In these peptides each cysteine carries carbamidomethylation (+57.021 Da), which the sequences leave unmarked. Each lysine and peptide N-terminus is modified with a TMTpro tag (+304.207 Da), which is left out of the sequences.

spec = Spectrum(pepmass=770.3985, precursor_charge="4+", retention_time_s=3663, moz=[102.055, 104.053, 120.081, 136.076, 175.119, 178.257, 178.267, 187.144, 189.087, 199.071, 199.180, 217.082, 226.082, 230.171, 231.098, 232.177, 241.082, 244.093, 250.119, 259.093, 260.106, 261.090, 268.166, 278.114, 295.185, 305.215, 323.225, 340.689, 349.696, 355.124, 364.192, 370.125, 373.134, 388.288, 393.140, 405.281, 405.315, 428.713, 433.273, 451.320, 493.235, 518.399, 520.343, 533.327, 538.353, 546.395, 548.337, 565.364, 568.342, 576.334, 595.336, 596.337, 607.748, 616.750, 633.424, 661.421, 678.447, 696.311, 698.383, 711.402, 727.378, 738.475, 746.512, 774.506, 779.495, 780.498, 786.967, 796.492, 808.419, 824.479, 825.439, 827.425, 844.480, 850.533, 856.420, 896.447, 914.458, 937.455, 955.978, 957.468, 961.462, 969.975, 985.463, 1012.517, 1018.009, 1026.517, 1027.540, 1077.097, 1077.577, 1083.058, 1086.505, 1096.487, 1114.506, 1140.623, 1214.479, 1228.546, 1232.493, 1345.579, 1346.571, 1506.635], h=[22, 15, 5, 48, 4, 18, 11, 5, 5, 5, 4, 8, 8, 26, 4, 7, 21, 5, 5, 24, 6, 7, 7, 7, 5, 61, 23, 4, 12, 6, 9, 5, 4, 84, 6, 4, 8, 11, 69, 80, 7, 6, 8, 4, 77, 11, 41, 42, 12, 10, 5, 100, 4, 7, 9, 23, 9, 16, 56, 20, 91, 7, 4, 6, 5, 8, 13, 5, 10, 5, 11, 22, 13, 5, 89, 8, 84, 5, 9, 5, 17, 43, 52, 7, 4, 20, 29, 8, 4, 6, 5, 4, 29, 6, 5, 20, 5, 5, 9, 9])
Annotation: 451.320 -> y(1) +K, 538.353 -> y(2) +S, 698.383 -> y(3) +C, 349.696 -> y(3)++, 827.425 -> y(4) +E, 914.458 -> y(5) +S, 1027.540 -> y(6) +I, 1140.623 -> y(7) +I, 786.967 -> y(8)++ +K, 844.480 -> y(9)++ +D, 433.273 -> b(1) +Q, 596.337 -> b(2) +Y, 727.378 -> b(3) +M, 856.420 -> b(4) +E, 985.463 -> b(5) +E, 1114.506 -> b(6) +E, 1228.546 -> b(7) +N, 1506.635 -> b(9) +YD, 969.975 -> b(10)++ +K, 1026.517 -> b(11)++ +I, 1083.058 -> b(12)++ +I, 520.343 -> y(2)-H2O, 340.689 -> y(3)-H2O++, 896.447 -> y(5)-H2O, 1096.487 -> b(6)-H2O, 961.462 -> b(10)-NH3++, 1018.009 -> b(11)-NH3++, 405.281 -> a(1), 568.342 -> a(2), 957.468 -> a(5), 1086.505 -> a(6), 189.087 -> internal SE-CO, 199.071 -> internal SE-H2O, 217.082 -> internal SE, 226.082 -> internal EN-H2O, 231.098 -> internal EE-CO, 241.082 -> internal EE-H2O, 244.093 -> internal EN, 250.119 -> internal NY-CO, 259.093 -> internal EE, 261.090 -> internal ME, 278.114 -> internal NY, 355.124 -> internal EEN-H2O, 373.134 -> internal EEN, 393.140 -> internal NYD, 518.399 -> internal KI-CO, 546.395 -> internal KI, 548.337 -> internal DK, 661.421 -> internal DKI, 711.402 -> internal YDK, 746.512 -> internal KIIS, 774.506 -> internal DKII, 824.479 -> internal YDKI, 825.439 -> internal NYDK, 102.055 -> immonium E, 104.053 -> immonium M, 136.076 -> immonium Y, 305.215 -> intact tag
Rank 1: QYMEEENYDKIISECSK
Est. probability: 0.99
Mods: only the fixed ones; Elemental formula: C115[13C]21H215N25[15N]6O44S2; Calculated monoisotopic mass: 3077.5507 Da; Error: +4.6 ppm; Bonds covered: 16 of 16; Neutral mass: 3077.565 Da; Stretches of unproven order: none

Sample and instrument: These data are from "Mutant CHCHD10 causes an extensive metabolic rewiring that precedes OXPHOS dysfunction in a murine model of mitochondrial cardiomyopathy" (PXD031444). Sample from Mus musculus. Sample conditions: material: heart. Digestion of the proteins employed trypsin. Recorded with HCD fragmentation (instrument: Orbitrap Fusion Lumos).